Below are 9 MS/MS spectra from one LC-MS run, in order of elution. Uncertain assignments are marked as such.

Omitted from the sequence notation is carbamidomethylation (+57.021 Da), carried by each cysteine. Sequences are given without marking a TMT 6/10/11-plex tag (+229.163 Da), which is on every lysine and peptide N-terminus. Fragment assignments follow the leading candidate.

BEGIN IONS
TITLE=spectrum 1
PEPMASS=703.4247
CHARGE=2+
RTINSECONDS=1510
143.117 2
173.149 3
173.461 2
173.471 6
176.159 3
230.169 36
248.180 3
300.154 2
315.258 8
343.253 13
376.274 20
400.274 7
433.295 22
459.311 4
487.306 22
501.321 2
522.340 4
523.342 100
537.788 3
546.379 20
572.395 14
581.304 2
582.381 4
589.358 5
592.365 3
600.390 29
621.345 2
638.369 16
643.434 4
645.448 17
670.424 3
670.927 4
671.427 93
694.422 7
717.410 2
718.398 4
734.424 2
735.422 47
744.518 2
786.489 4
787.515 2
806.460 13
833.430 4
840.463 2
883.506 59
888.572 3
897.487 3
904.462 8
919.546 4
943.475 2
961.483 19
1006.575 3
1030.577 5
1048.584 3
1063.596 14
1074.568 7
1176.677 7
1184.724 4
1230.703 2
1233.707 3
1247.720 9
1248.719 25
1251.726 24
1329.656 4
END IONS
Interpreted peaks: y1 +K = 376.274 | y2 +F = 523.342 | y3 +N(deam) = 638.369 | y4 +P = 735.422 | y5 +A = 806.460 | y6 +I = 919.546 | y7 +S = 1006.575 | y8 +G = 1063.596 | b1 +L = 343.253 | b2 +G = 400.274 | b3 +S = 487.306 | b4 +I = 600.390 | b5 +A = 671.427 | b7 +PN(deam) = 883.506 | b8 +F = 1030.577 | y3-NH3 = 621.345 | y4-H2O = 717.410 | y4-NH3 = 718.398 | b4-H2O = 582.381 | a1 = 315.258 | a3 = 459.311 | a4 = 572.395 | a5 = 643.434 | prec-H2O++ = 694.422 | tag ion = 230.169
Suggested sequence: LGSIAPN(deam)FK, 99%
Modifications: deamidation on N7
Protein's organism: Chaetomium thermophilum
Order not fixed by the main ion series: none

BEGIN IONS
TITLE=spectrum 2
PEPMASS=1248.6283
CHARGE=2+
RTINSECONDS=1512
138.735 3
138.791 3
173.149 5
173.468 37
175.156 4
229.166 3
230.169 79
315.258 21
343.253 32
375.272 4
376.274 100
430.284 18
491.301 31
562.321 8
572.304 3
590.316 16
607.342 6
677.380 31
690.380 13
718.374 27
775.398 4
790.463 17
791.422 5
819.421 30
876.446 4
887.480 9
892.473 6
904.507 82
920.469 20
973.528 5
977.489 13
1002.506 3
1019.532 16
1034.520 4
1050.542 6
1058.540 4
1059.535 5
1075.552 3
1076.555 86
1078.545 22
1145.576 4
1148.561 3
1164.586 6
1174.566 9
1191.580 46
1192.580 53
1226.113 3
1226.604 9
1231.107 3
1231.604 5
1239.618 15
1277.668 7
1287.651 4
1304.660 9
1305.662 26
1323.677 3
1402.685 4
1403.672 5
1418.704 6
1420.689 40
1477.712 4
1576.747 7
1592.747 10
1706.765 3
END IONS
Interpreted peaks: y1 +K = 376.274 | y2 +D = 491.301 | y3 +W = 677.380 | y4 +L = 790.463 | y5 +N = 904.507 | y6 +N(deam) = 1019.532 | y7 +G = 1076.555 | b1 +I = 343.253 | b2 +S = 430.284 | b3 +C = 590.316 | b4 +Q = 718.374 | b5 +T = 819.421 | b6 +T = 920.469 | b7 +G = 977.489 | b8 +T = 1078.545 | b9 +N = 1192.580 | b10 +I = 1305.662 | y5-NH3 = 887.480 | y6-NH3 = 1002.506 | y7-H2O = 1058.540 | y7-NH3 = 1059.535 | b3-H2O = 572.304 | b9-H2O = 1174.566 | b10-H2O = 1287.651 | b11-NH3 = 1402.685 | a1 = 315.258 | a3 = 562.321 | a4 = 690.380 | a5 = 791.422 | a6 = 892.473 | a8 = 1050.542 | a9 = 1164.586 | a10 = 1277.668 | prec-NH3++ = 1239.618 | tag ion = 230.169
Suggested sequence: ISCQTTGTNINGN(deam)NLWDK via the M+1 peak, 65%; alternatively ISCQTTGTNIN(deam)GNNLWDK via the M+1 peak, 20%
Protein's organism: Chaetomium thermophilum

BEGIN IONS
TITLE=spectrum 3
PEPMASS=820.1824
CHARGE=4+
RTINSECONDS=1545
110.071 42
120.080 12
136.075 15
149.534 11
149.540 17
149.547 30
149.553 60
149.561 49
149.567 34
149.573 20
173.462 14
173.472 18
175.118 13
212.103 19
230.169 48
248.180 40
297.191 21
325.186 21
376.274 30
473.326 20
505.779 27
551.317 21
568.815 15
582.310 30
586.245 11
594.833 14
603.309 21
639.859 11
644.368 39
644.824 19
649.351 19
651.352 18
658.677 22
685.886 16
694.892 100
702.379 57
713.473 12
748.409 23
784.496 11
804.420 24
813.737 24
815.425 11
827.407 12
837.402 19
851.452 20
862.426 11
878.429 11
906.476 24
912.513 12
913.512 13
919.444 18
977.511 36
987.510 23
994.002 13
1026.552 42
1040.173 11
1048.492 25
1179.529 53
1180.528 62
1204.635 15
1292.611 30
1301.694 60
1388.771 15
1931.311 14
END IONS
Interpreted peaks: y1 +R = 175.118 | y7 = 748.409 | y9 +SA = 906.476 | y10 +A = 977.511 | y13 +GGI = 1204.635 | y14 +P = 1301.694 | y14++ = 651.352 | b7++ = 551.317 | b8++ +S = 594.833 | b9++ +V = 644.368 | b10 +T = 1388.771 | b10++ = 694.892 | b13++ +PTD = 851.452 | b16++ +SNA = 987.510 | y28-NH3++ = 1292.611 | b10-H2O++ = 685.886 | internal PGG = 212.103 | internal PGGI = 325.186 | internal PTDSNA = 586.245 | F immonium = 120.080 | tag ion = 230.169
Suggested sequence: KSPGASDSVTPTDSNAPGGIASAAQGLFGR via the M+3 peak, 90%
Modifications: only the fixed ones
Protein's organism: Chaetomium thermophilum
Order not fixed by the main ion series: K1-D7, P11-D13, S14-A16, G18-I20, S22-A23, A24-G29

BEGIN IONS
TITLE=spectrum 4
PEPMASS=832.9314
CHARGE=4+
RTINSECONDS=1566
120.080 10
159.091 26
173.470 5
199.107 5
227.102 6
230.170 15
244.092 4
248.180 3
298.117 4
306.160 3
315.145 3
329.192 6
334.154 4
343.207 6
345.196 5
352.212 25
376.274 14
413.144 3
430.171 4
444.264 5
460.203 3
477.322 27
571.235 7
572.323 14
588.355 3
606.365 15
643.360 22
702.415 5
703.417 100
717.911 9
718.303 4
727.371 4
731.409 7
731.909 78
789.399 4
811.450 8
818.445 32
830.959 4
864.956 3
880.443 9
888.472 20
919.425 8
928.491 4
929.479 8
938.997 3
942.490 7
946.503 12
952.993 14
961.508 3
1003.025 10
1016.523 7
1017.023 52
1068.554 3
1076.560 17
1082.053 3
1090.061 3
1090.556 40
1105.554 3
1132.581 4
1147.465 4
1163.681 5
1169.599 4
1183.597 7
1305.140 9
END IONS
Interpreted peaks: y1 +K = 376.274 | y2 +T = 477.322 | y3 +E = 606.365 | y4 +P = 703.417 | y4++ = 352.212 | y5 +D = 818.445 | y6 +Q = 946.503 | b1 +D = 345.196 | b2 +V = 444.264 | b3 +Q = 572.323 | b4 +A = 643.360 | b6 +PA = 811.450 | b7 +M = 942.490 | b8 +Y = 1105.554 | b9++ +K = 731.909 | b11++ +PT = 830.959 | b12++ +D = 888.472 | b13++ +E = 952.993 | b14++ +Q = 1017.023 | b15++ +F = 1090.556 | y3-H2O = 588.355 | y4-H2O++ = 343.207 | y6-H2O = 928.491 | y6-NH3 = 929.479 | b15-NH3++ = 1082.053 | internal PT = 199.107 | internal PE = 227.102 | internal QD = 244.092 | internal PTDEQ = 571.235 | internal PTDEQF = 718.303 | F immonium = 120.080 | W immonium = 159.091 | tag ion = 230.170
Suggested sequence: DVQAPAMYKPTDEQFW(ox)QDPETK via the M+1 peak, 90%
Modifications: oxidation on W16
Protein's organism: Chaetomium thermophilum
Order not fixed by the main ion series: P5-A6, P10-T11

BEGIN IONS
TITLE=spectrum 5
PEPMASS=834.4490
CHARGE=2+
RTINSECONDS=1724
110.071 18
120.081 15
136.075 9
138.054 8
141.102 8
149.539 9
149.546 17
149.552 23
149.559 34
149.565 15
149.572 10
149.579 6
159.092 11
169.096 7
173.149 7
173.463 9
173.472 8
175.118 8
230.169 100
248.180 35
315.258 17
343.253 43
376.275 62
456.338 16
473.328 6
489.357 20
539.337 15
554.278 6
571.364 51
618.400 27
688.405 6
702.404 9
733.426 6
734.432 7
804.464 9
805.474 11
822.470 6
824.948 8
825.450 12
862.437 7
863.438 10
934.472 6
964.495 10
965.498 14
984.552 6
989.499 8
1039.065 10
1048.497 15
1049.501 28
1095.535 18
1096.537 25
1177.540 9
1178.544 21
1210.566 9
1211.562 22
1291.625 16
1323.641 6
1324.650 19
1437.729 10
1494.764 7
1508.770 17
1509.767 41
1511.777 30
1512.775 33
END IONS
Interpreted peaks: y1 +K = 376.275 | y2 +L = 489.357 | y3 +E = 618.400 | y4 +D = 733.426 | y5 +A = 804.464 | y6 +C = 964.495 | y7 +M = 1095.535 | y8 +D = 1210.566 | y9 +L = 1323.641 | b1 +L = 343.253 | b2 +L = 456.338 | b3 +D = 571.364 | b4 +M = 702.404 | b5 +C = 862.437 | b7 +AD = 1048.497 | b8 +E = 1177.540 | a1 = 315.258 | tag ion = 230.169 | y4 isotope = 734.432 | y5 isotope = 805.474 | b5 isotope = 863.438 | y6 isotope = 965.498 | b7 isotope = 1049.501 | y7 isotope = 1096.537 | b8 isotope = 1178.544 | y8 isotope = 1211.562 | y9 isotope = 1324.650
Suggested sequence: LLDMCADELK via the M+2 peak, 99%
Modifications: only the fixed ones
Protein's organism: Chaetomium thermophilum
Order not fixed by the main ion series: none

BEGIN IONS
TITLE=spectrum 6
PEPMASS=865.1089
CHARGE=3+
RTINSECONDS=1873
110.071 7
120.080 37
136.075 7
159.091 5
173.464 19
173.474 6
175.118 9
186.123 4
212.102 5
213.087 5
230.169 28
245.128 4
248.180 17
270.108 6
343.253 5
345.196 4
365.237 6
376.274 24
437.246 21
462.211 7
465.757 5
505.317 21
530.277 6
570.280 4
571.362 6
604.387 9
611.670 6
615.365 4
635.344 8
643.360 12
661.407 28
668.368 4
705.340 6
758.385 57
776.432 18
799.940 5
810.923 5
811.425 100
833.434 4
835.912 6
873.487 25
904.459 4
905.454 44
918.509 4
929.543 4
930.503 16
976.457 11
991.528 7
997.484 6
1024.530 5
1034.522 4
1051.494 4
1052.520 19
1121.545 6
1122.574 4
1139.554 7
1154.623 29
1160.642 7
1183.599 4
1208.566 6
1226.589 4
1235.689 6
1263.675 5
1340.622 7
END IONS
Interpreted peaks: y1 +K = 376.274 | y2 +E = 505.317 | y3 +V = 604.387 | y4 +G = 661.407 | y9 = 1154.623 | b1 +D = 345.196 | b3 +QG = 530.277 | b4 +I = 643.360 | b5 +D = 758.385 | b6 +F = 905.454 | b7 +F = 1052.520 | b8 +S = 1139.554 | b9 +S = 1226.589 | b10 +N = 1340.622 | y10-H2O = 1235.689 | b8-H2O = 1121.545 | b9-H2O = 1208.566 | a4 = 615.365 | a7 = 1024.530 | F immonium = 120.080 | tag ion = 230.169
Suggested sequence: DQGIDFFSSNVELGPN(-nh3)GVEK, 65%; alternatively another sequence or form, 35%

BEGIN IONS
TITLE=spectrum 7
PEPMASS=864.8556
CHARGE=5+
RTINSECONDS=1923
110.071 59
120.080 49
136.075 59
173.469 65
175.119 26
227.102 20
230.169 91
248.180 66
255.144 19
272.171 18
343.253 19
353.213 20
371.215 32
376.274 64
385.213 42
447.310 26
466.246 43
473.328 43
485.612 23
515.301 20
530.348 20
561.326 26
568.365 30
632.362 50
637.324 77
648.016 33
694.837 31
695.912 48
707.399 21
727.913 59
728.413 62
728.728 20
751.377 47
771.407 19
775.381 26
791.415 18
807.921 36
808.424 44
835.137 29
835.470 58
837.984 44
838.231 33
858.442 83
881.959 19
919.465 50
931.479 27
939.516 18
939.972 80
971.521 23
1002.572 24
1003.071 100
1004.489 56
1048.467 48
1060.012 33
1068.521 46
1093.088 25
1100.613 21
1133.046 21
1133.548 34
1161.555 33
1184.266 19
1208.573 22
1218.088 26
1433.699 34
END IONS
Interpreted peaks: y1 +R = 175.119 | y2 +P = 272.171 | y6 = 775.381 | y7 +R = 931.479 | y7++ = 466.246 | y10++ +LND = 637.324 | y11++ +D = 694.837 | y12++ +L = 751.377 | y13++ +L = 807.921 | y14++ +T = 858.442 | y15++ +Y = 939.972 | y16++ +E = 1004.489 | y17++ +Q = 1068.521 | y18++ +E = 1133.046 | y20++ +GL = 1218.088 | y27+++ = 1184.266 | b1 +L = 343.253 | b3 +M(ox)A = 561.326 | b4 +A = 632.362 | b5++ +H = 385.213 | b9++ = 727.913 | b9+++ = 485.612 | b13++ = 971.521 | b13+++ = 648.016 | b15+++ +LE = 728.728 | b16+++ +Q = 771.407 | y2-NH3 = 255.144 | y17-NH3++ = 1060.012 | b4-CH4SO = 568.365 | H immonium = 110.071 | F immonium = 120.080 | Y immonium = 136.075 | tag ion = 230.169 | b9++ isotope = 728.413 | y13++ isotope = 808.424 | y18++ isotope = 1133.548
Suggested sequence: LM(ox)AAHAEQKPWFGLEQEYTLLDLNDRPYGWPR via the M+1 peak, 90%
Modifications: oxidation on M2
Protein's organism: Chaetomium thermophilum
Order not fixed by the main ion series: M2-A3, A6-K9, P10-F12, L23-D25, P27-W30

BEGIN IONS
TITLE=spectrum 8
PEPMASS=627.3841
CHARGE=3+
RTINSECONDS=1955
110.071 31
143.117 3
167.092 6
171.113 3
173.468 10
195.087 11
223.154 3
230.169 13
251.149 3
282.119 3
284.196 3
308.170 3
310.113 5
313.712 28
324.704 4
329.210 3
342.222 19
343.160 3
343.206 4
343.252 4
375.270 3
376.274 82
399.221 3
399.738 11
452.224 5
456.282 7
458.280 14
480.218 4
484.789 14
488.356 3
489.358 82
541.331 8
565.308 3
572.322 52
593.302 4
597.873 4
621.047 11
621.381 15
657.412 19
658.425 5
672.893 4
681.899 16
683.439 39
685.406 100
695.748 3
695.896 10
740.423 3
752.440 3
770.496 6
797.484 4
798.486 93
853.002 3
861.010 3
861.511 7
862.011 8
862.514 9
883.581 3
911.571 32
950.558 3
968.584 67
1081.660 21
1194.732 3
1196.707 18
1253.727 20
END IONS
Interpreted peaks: y1 +K = 376.274 | y2 +I = 489.358 | y3++ +H = 313.712 | y4 +G = 683.439 | y4++ = 342.222 | y5++ +D = 399.738 | y6++ +L = 456.282 | y7++ +G = 484.789 | y8 +L = 1081.660 | y8++ = 541.331 | y9 +L = 1194.732 | y9++ = 597.873 | b1 +L = 343.252 | b2 +D = 458.280 | b3 +N = 572.322 | b4 +I = 685.406 | b5 +L = 798.486 | b6 +L = 911.571 | b9 +GLD = 1196.707 | b10 +G = 1253.727 | b11++ +H = 695.896 | b12++ +I = 752.440 | y7-H2O = 950.558 | a4 = 657.412 | a5 = 770.496 | a6 = 883.581 | prec-H2O+++ = 621.047 | prec-NH3+++ = 621.381 | internal LG-CO = 143.117 | internal GH-CO = 167.092 | internal LG = 171.113 | internal GH = 195.087 | internal HI-CO = 223.154 | internal HI = 251.149 | internal LLG = 284.196 | internal GHI = 308.170 | internal DGH = 310.113 | internal DNI = 343.160 | internal LGLD = 399.221 | H immonium = 110.071 | tag ion = 230.169
Suggested sequence: LDNILLGLDGHIK via the M+1 peak, 99%
Modifications: only the fixed ones
Protein's organism: Chaetomium thermophilum
Order not fixed by the main ion series: none

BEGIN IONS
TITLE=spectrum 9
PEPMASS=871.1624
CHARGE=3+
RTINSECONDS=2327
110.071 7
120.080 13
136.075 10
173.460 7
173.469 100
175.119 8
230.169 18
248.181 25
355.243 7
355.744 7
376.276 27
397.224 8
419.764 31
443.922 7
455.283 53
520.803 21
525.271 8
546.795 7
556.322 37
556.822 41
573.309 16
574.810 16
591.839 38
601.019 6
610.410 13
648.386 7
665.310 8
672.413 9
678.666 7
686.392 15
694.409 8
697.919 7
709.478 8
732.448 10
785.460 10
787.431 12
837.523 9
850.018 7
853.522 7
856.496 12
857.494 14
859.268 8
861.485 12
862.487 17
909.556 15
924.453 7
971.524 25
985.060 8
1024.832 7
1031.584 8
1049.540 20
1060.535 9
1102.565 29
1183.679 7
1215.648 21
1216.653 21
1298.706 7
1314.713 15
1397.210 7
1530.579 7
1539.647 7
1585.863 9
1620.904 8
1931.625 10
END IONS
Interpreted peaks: y1 +R = 175.119 | y5 = 573.309 | y6 +L = 686.392 | y7 +V = 785.460 | y8 +A = 856.496 | y9 +D = 971.524 | y10 +M = 1102.565 | y11 +I = 1215.648 | y12 +V = 1314.713 | b4 = 610.410 | b5 +V = 709.478 | b7 +EA = 909.556 | tag ion = 230.169 | y8 isotope = 857.494 | y11 isotope = 1216.653
Suggested sequence: AVPIVEAMAALVIMDAVLAQQAR via the M+2 peak, 99%
Modifications: only the fixed ones
Protein's organism: Chaetomium thermophilum
Order not fixed by the main ion series: A1-I4, E6-A7, M8-L11, A19-A22

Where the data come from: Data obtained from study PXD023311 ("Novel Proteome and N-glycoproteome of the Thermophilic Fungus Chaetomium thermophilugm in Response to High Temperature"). Species sampled: Thermochaetoides thermophila. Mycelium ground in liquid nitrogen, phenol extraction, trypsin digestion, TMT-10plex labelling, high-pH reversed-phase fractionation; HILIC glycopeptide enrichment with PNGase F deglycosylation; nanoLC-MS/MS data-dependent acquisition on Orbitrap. The sample: strain: CGMCC 3.17990; material: mycelium; medium: CCM medium; time: 3 days growth; temperature: 30, 50 and 55 °C mixed in one TMT set; fraction: 14. Digestion was done with trypsin. Peptides were fragmented with HCD and the spectra were recorded on Q Exactive Plus.